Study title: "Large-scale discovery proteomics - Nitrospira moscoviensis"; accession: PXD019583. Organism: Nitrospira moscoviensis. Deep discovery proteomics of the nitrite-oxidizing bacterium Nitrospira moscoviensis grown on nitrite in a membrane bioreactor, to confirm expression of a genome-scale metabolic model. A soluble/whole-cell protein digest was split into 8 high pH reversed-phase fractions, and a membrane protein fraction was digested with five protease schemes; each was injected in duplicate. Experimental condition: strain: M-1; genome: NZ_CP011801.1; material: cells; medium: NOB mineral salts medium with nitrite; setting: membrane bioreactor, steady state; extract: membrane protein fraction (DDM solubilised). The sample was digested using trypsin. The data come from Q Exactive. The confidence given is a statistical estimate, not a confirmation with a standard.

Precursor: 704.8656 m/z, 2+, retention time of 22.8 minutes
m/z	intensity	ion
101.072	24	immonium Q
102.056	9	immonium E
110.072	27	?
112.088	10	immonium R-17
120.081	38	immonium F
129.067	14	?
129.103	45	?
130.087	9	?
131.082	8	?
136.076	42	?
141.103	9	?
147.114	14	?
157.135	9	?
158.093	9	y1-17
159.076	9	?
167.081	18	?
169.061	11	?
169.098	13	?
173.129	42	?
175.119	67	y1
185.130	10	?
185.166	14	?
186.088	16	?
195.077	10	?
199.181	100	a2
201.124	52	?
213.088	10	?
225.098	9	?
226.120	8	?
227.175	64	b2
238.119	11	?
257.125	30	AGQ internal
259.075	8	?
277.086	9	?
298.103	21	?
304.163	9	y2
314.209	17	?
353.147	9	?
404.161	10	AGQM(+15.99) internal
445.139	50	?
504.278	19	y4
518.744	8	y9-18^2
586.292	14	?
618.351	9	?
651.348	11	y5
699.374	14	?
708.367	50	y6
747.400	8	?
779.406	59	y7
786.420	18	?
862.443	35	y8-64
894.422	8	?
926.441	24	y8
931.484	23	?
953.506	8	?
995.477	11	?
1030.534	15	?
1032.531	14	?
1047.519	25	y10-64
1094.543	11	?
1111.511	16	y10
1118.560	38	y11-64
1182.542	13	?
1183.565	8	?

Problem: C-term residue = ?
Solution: R, arginine.

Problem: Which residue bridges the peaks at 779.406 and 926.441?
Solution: Subtraction gives 147.035, which matches the residue mass of methionine (M) with oxidation (147.035).

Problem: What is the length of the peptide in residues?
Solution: It contains 13 residues.

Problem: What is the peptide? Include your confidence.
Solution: LLAGQM(+15.99)AGFSIER - 99%

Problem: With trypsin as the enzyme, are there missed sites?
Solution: It has none.